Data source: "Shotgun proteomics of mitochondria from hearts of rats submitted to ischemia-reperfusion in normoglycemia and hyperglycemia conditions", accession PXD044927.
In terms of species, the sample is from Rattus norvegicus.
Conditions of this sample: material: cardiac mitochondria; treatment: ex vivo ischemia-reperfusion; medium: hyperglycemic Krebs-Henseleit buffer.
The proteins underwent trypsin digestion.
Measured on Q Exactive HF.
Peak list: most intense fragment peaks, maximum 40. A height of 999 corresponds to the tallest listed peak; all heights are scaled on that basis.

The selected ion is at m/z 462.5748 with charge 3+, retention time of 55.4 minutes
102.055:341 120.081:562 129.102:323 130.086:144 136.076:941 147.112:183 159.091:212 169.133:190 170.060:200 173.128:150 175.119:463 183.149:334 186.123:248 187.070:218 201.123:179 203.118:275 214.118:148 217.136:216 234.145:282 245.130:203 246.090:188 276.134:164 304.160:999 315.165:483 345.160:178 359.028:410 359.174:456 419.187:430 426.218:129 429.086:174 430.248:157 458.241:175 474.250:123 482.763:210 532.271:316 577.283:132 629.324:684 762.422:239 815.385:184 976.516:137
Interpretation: IMNVIGEPIDER
P(correct): 99%
Mods: none
Molecular formula: C59H100N16O20S
Theoretical neutral mass: 1384.7021 Da
Precursor error: +0.4 ppm
Explained intensity: 45%
Bonds covered: 9 of 11
Annotated peaks:
imm. E	102.055
y1	175.119
a2	217.136
b2	245.130
y2	304.160
y5^2+	315.165
internal-MNV	345.160
b3	359.174
y3	419.187
a4	430.248
b4	458.241
y4	532.271
y5	629.324
y7	815.385